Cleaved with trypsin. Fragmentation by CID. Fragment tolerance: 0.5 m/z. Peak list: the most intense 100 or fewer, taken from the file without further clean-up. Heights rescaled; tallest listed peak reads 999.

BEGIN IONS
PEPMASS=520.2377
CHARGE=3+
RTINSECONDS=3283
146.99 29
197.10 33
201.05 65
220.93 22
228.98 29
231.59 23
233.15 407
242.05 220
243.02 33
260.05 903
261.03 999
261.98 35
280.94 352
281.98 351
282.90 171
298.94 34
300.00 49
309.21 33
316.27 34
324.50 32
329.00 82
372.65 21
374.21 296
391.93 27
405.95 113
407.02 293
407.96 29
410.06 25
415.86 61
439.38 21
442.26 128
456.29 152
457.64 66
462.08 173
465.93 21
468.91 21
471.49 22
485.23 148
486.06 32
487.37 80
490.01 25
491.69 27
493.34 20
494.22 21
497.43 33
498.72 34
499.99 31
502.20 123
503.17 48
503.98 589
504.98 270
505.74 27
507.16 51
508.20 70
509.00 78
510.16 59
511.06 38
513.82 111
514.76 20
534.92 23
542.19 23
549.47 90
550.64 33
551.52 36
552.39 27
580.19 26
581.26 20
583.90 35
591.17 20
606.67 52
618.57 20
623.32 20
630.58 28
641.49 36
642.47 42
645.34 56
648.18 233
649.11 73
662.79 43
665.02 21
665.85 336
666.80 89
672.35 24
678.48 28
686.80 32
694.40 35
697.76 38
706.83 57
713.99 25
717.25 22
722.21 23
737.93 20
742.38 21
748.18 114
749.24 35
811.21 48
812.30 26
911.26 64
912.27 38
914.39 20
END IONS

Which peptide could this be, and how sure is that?
- DIRPYCYWDAEK: firm

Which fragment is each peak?
665.85: y10^2; 648.18: y5; 242.05: b4^2; 462.08: y4; 456.29: b7^2; 748.18: b6; 405.95: y6^2; 549.47: b8^2; 329.00: y3-H2O; 649.11: y5 M+1; 911.26: b7; 645.34: b5; 811.21: y6; 912.27: b7 M+1; 749.24: b6 M+1; 228.98: b2; 146.99: y1; 812.30: y6 M+1; 914.39: y7

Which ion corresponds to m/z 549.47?
What appears at m/z 549.47 is b8^2, namely the first 8 residues (DIRPYCYW), charge 2+.

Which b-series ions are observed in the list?
b2, b4, b5, b6, b7 and b8.